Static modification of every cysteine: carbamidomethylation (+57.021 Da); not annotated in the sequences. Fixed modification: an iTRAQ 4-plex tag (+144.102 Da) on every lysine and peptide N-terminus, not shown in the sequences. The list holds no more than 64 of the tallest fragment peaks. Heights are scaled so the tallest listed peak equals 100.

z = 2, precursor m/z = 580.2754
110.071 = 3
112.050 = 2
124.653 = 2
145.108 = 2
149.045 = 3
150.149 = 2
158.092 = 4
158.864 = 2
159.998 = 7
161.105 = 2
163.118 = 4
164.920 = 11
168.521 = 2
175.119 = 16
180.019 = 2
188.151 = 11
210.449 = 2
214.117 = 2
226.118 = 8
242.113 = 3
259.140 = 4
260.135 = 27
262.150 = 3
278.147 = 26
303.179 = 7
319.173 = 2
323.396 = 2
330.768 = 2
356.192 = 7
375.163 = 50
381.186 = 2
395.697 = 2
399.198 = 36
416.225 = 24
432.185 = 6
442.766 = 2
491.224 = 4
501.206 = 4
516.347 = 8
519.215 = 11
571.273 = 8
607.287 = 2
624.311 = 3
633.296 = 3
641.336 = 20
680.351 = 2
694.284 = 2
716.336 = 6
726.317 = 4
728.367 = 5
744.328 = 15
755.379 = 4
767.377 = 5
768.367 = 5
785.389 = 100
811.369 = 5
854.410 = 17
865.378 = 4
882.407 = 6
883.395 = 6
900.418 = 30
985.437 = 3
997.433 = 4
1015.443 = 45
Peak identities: 175.119: y1, 262.150: y2, 319.173: y3, 416.225: y4, 641.336: y6, 728.367: y7, 785.389: y8, 900.418: y9, 260.135: b1, 375.163: b2, 432.185: b3, 519.215: b4, 744.328: b6, 985.437: b9, 158.092: y1-NH3, 399.198: y4-NH3, 624.311: y6-NH3, 767.377: y8-H2O, 768.367: y8-NH3, 882.407: y9-H2O, 883.395: y9-NH3, 501.206: b4-H2O, 726.317: b6-H2O, 491.224: a4, 716.336: a6, 571.273: p-H2O++, 226.118: int(PQ), 242.113: int(GSP), 145.108: whole tag
Sequence: DN(deam)GSPQPGSR, secure, 99%
Theoretical neutral mass: 1158.5387 Da; Intensity explained: 67%; Backbone bonds with an ion: 8 of 9; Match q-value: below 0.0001

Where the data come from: Taxon: Mus musculus. Experimental condition: material: sperm; itraq mix: Cmtm4 knockout and wild type. The protease here was trypsin. The instrument was Q Exactive.